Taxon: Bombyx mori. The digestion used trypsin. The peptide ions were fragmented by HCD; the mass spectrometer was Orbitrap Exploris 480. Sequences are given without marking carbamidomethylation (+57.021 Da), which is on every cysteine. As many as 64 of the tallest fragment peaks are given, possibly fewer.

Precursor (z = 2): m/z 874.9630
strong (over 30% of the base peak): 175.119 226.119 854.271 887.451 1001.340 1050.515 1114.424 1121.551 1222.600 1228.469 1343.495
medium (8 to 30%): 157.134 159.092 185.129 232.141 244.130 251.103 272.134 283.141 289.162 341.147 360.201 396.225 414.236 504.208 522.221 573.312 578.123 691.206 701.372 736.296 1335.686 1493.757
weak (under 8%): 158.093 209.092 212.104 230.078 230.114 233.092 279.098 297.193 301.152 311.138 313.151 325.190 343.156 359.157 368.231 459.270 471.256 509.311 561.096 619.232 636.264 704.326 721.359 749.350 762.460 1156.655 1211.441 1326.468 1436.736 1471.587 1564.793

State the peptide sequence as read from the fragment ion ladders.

The precursor sits at m/z 874.9630 with charge 2+, so the neutral mass is 1747.911 Da.

Reading from the C-terminal end, the y series starts at water plus a proton (19.018):
y1 175.119: +156.101 = R
y2 232.141: +57.022 = G
y3 360.201: +128.060 = Q
y4 459.270: +99.069 = V
y5 573.312: +114.042 = N
y6 701.372: +128.060 = Q
y7 887.451: +186.079 = W
y8 1050.515: +163.064 = Y
y9 1121.551: +71.036 = A
y10 1222.600: +101.049 = T
y11 1335.686: +113.086 = L/I
y12 1436.736: +101.050 = T
y13 1493.757: +57.021 = G
y14 1564.793: +71.036 = A
Last y ion to MH+: 184.13 = a gap that fits A + L/I (order open)

Starting from a proton (1.007), the b series reads from the N-terminus:
b2 185.129: +184.122 = a gap that fits A + L/I (order open)
b? 414.236: +229.107 = a gap that fits Q + T (order open)

Result: [gap 184.122]AGTLTAYWQNVQGR, incomplete where a mass is shown. L = Leu or Ile.

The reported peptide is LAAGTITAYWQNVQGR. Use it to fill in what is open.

LA weighs 184.121, for the gap of 184.122.
The whole peptide comes to 1747.901 Da, against 1747.911 measured.

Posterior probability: 0.90
Interpreted peaks: [(1222.600, "y10"), (1050.515, "y8"), (1121.551, "y9"), (887.451, "y7"), (175.119, "y1"), (185.129, "b2"), (1335.686, "y11"), (396.225, "b5-H2O"), (701.372, "y6"), (573.312, "y5"), (157.134, "a2"), (232.141, "y2"), (360.201, "y3"), (1493.757, "y13"), (159.092, "imm(W)"), (414.236, "b5"), (212.104, "internal AGT-H2O"), (158.093, "y1-NH3"), (509.311, "b6-H2O"), (230.114, "internal AGT"), (1436.736, "y12"), (1564.793, "y14"), (301.152, "internal AAGT"), (459.270, "y4")]